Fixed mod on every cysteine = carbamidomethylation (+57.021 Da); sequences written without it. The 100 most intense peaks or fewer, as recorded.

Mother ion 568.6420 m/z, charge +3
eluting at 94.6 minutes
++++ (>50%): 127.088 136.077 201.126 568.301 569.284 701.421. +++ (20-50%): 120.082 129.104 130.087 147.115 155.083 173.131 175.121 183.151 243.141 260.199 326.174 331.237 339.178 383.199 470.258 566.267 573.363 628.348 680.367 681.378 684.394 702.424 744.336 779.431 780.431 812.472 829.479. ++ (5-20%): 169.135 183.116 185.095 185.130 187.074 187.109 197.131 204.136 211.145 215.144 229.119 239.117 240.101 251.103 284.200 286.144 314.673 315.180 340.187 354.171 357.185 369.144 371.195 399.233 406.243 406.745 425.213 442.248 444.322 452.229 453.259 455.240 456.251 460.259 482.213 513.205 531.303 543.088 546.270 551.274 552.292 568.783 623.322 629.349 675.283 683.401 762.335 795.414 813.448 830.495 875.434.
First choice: GPLDYESLQQELALK
Match confidence: almost certain, 99%
Precursor error: +15.5 ppm; Bonds covered: 11 of 14; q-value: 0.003; Protein: Isoform 3 of Glutaminase kidney isoform, mitochondrial (GLS, O94925-3); Position in protein: 554-568; Observed mass: 1702.904 Da; Specificity: one end was not made by the enzyme
Fragment matches:
ion	m/z
immonium Y	136.077
y_6	701.421
a_2	127.088
y_7-NH3	812.472
y_1-H2O	129.104
y_1	147.115
y_7	829.479
y_5	573.363
b_7-H2O	744.336
b_4	383.199
int. PLD	326.174
y_1-NH3	130.087
b_2	155.083
y_2	260.199
y_6-NH3	684.394
y_6 iso1	702.424
y_3	331.237
b_7	762.335
b_5	546.270
y_4	444.322
b_8	875.434
y_7-H2O++	406.243
y_6-H2O	683.401
int. QEL	371.195

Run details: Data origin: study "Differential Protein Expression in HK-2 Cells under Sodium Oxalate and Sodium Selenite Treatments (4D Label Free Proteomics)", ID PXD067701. The sample under study is from Homo sapiens. Conditions of this sample: strain: HK-2; material: cells. Proteolysis was carried out with trypsin. Fragmentation: HCD; instrument: Q Exactive.